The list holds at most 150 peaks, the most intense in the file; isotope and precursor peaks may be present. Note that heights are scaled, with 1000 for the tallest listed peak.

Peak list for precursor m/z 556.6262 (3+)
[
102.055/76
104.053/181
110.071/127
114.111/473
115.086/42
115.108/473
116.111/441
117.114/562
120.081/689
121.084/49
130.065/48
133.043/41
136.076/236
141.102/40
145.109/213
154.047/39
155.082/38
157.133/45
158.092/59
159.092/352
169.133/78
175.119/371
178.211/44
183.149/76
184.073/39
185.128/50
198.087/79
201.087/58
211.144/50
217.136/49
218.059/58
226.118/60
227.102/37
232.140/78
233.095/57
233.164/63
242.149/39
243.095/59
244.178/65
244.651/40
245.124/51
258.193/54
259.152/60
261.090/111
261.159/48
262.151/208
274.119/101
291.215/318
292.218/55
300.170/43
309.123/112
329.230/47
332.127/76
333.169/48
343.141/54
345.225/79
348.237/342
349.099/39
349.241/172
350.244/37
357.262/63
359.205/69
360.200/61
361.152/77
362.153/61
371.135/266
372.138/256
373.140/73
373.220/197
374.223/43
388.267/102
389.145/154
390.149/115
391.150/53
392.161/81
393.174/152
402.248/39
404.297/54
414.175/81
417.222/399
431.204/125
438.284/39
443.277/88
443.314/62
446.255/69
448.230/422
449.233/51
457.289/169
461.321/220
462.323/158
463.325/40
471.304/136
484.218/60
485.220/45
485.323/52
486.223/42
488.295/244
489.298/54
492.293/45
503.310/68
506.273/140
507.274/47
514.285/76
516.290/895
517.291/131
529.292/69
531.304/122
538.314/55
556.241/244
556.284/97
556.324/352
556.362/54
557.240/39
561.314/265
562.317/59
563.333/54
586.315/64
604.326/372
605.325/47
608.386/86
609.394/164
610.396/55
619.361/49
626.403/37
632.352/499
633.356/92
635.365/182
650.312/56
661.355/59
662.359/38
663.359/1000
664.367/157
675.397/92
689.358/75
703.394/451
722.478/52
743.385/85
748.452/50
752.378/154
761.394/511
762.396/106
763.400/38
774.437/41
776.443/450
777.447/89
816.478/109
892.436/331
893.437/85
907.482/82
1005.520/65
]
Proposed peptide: [iTRAQ4plex]-SQGVFLMEAIWSR
Certainty: confident, 99%
Mods: an iTRAQ 4-plex tag on the N-terminus | Formula: C73[13C]3H118N19[15N]O20S | Bonds covered: 12 of 12 | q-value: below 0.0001 | Residues the ladder does not order: none
Peaks accounted for: 102.055 [immonium E] | 104.053 [immonium M] | 114.111 [reporter ion] | 115.108 [reporter ion] | 116.111 [reporter ion] | 117.114 [reporter ion] | 120.081 [immonium F] | 121.084 [immonium F M+1] | 145.109 [tag ion] | 157.133 [internal-AI-CO] | 158.092 [y1-NH3] | 159.092 [immonium W] | 175.119 [y1] | 185.128 [internal-AI] | 201.087 [internal-EA] | 232.140 [b1] | 233.095 [internal-ME-CO] | 233.164 [internal-FL-CO] | 245.124 [y2-NH3] | 261.090 [internal-ME] | 261.159 [internal-FL] | 262.151 [y2] | 274.119 [internal-WS] | 300.170 [internal-IW] | 332.127 [internal-MEA] | 360.200 [b2] | 417.222 [b3] | 431.204 [y3-NH3] | 448.230 [y3] | 449.233 [y3 M+1] | 488.295 [a4] | 489.298 [a4 M+1] | 516.290 [b4] | 517.291 [b4 M+1] | 561.314 [y4] | 562.317 [y4 M+1] | 632.352 [y5] | 633.356 [y5 M+1] | 635.365 [a5] | 663.359 [b5] | 664.367 [b5 M+1] | 743.385 [y6-H2O] | 748.452 [a6] | 761.394 [y6] | 762.396 [y6 M+1] | 763.400 [y6 M+2] | 776.443 [b6] | 777.447 [b6 M+1] | 892.436 [y7] | 893.437 [y7 M+1] | 907.482 [b7] | 1005.520 [y8]

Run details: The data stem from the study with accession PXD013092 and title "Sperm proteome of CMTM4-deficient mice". The sample analysed here came from Mus musculus. Cleavage enzyme: trypsin. Note that the instrument was Q Exactive.